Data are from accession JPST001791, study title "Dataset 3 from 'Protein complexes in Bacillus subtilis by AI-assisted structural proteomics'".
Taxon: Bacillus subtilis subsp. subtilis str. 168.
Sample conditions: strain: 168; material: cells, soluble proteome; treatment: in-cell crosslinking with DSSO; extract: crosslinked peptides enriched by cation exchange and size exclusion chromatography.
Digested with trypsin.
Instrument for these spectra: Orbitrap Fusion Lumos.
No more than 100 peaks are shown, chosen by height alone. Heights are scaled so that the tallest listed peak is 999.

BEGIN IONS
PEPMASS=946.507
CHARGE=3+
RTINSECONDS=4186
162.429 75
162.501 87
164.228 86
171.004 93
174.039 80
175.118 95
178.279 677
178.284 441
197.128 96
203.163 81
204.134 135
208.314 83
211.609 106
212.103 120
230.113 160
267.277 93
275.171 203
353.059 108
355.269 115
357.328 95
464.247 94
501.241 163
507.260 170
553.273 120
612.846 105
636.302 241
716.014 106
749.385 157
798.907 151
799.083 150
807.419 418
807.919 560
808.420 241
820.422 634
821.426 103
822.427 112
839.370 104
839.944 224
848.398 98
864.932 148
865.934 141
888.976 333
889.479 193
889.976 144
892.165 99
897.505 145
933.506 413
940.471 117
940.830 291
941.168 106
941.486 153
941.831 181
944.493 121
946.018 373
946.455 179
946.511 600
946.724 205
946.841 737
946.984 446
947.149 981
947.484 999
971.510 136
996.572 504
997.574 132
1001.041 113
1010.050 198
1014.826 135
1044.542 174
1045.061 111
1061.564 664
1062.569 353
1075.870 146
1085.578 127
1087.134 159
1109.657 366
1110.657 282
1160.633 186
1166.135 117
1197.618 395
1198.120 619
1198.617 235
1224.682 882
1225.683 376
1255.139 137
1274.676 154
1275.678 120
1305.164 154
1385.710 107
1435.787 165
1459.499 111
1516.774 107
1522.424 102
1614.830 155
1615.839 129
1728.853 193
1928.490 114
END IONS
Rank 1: KIIEGLNEVIDPNQNVQIALETMAGK [99%]
Modified residues: none | Formula: C123H209N33O41S | Theoretical neutral mass: 2836.5004 Da | Intensity explained: 53% | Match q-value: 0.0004 | Protein match: Probable endonuclease 4 (nfo, P54476) | Location: 125-150 | Taxon: Bacillus subtilis | Order taken from the database: K1-I3, E4-E8, T22-M23, G25-K26
Assignments: 204.13 -> y2, 275.17 -> y3, 507.26 -> y5, 636.30 -> y6, 749.39 -> y7, 820.42 -> y8, 933.51 -> y9, 1061.56 -> y10, 1160.63 -> y11, 1274.68 -> y12, 1516.77 -> y14, 807.42 -> y15++, 1728.85 -> y16, 864.93 -> y16++, 355.27 -> b3, 897.51 -> b8, 996.57 -> b9, 1109.66 -> b10, 1224.68 -> b11, 612.85 -> b11++, 1435.79 -> b13, 888.98 -> b16++, 1045.06 -> b19++, 1166.14 -> b21++, 1044.54 -> y10-NH3, 1385.71 -> y13-NH3, 798.91 -> y15-NH3++, 944.49 -> b17-NH3++, 1001.04 -> b18-NH3++, 940.83 -> prec-NH3+++, 946.51 -> prec+++, 212.10 -> internal PN, 553.27 -> internal PNQNV, 807.92 -> y15++ iso1, 808.42 -> y15++ iso2, 821.43 -> y8 iso1, 889.48 -> b16++ iso1, 889.98 -> b16++ iso2, 941.17 -> prec-NH3+++ iso1, 946.84 -> prec+++ iso1, 997.57 -> b9 iso1, 1062.57 -> y10 iso1, 1110.66 -> b10 iso1, 1225.68 -> b11 iso1, 1275.68 -> y12 iso1